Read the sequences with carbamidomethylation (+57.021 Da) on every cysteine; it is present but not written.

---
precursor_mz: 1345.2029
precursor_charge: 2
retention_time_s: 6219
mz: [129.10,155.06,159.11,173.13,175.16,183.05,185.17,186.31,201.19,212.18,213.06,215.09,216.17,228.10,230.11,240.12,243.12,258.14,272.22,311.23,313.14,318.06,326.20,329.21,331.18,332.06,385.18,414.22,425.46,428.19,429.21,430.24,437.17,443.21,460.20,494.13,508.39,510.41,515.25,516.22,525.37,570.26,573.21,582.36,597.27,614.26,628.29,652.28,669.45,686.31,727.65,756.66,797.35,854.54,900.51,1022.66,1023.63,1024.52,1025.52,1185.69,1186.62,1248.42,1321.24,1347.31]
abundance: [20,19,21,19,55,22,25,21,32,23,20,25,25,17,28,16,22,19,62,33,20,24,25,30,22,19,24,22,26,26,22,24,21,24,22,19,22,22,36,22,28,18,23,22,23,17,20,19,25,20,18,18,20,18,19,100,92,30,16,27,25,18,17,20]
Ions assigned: 175.16 is y1+ +R; 272.22 is y2+ +P; 428.19 is y4+ +GV; 515.25 is y5+ +S; 628.29 is y6+ +L; 1022.66 is y10+; 1185.69 is y11+ +Y; 129.10 is b2+ +GA; 230.11 is b3+ +T; 329.21 is b4+ +V; 212.18 is b3-H2O+; 311.23 is b4-H2O+; 525.37 is b6-H2O+; 582.36 is b7-H2O+; 797.35 is b10-H2O+; 414.22 is a5+; 1186.62 is y11+ M+1
Putative peptide: GATVLTGGSAPSGPGFFYPPTVLSGVPR [90%]
Elemental formula: C124H189N31O36; Bonds covered: 10 of 27; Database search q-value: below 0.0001; Neutral mass: 2688.391 Da

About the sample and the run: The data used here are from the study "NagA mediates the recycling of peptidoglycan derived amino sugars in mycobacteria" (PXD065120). Species of origin: Mycolicibacterium smegmatis. Sample details: material: whole cells; medium: Middlebrook 7H9; time: mid-exponential phase (OD600 0.8); genotype: wild type. Proteins were subjected to digestion with trypsin. What were the spectra measured on? Orbitrap Fusion. Fragment tolerance: 0.5 m/z.